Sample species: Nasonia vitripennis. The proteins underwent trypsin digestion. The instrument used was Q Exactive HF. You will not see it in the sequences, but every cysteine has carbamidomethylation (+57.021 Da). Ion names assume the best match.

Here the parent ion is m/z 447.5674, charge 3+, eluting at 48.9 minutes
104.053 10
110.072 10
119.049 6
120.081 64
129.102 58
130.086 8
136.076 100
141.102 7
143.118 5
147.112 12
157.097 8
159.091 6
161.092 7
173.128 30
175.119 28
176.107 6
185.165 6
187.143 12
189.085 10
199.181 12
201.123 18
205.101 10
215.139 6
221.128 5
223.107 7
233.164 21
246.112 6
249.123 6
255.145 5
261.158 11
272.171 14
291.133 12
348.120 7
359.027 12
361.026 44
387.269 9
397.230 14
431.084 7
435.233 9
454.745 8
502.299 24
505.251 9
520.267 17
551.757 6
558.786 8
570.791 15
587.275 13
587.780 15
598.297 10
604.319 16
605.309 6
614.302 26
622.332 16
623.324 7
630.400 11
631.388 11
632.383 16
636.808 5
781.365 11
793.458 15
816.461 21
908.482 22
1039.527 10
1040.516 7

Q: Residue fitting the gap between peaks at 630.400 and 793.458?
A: The two peaks differ by 163.058; this matches tyrosine (Y), residue mass 163.063.

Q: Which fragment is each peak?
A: 175.119 = y1; 387.269 = y3; 502.299 = y4; 630.400 = y5; 793.458 = y6; 397.230 = y6^2; 908.482 = y7; 454.745 = y7^2; 1039.527 = y8; 520.267 = y8^2; 570.791 = y9^2; 614.302 = y10^2; 201.123 = b2; 605.309 = y10-H2O^2; 173.128 = a2; 348.120 = internal TMD; 104.053 = immonium M; 136.076 = immonium Y

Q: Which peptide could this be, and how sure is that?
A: LSTMDYKDIVR (high)

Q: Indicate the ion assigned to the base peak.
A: Peak m/z 136.076 -> immonium Y: the immonium ion of tyrosine.

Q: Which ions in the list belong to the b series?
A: b2.

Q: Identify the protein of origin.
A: Proteasome alpha-type subunits domain-containing protein (A0A7M7Q4Q0), residues 258 to 268; the same sequence is also encoded elsewhere (other genes: 3).

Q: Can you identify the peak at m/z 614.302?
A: The peak at m/z 614.302 comes from y10^2, that is, the last 10 residues (STMDYKDIVR), charge 2+.